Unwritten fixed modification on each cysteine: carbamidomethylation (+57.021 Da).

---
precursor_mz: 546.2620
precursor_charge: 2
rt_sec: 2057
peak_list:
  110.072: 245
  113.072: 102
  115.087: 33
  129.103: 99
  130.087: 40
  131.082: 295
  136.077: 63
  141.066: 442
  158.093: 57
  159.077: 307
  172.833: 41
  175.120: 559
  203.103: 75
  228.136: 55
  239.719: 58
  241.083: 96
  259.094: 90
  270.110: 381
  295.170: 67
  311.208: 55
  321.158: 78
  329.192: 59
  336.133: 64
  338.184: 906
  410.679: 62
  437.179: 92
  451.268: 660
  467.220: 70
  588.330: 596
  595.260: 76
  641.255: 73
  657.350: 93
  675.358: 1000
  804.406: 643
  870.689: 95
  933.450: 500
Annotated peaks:
175.12 y1
338.18 y2
451.27 y3
588.33 y4
675.36 y5
804.41 y6
933.45 y7
467.22 y7++
159.08 b2
641.26 b6
158.09 y1-NH3
321.16 y2-NH3
657.35 y5-H2O
141.07 b2-H2O
270.11 b3-H2O
131.08 a2
241.08 int EE-H2O
259.09 int EE
110.07 imm. H
136.08 imm. Y
Putative peptide: GTEESHIYR (0.99)
Chemical formula: C46H70N14O17
Monoisotopic mass: 1090.5043 Da
Mass error: +4.7 ppm
Source protein: Cilia- and flagella-associated protein 52 (CFAP52, Q8N1V2)
Protein positions: 308-316
Protein's organism: Homo sapiens
Observed mass: 1090.509 Da

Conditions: Sample origin: Homo sapiens. Fragmentation mode: HCD.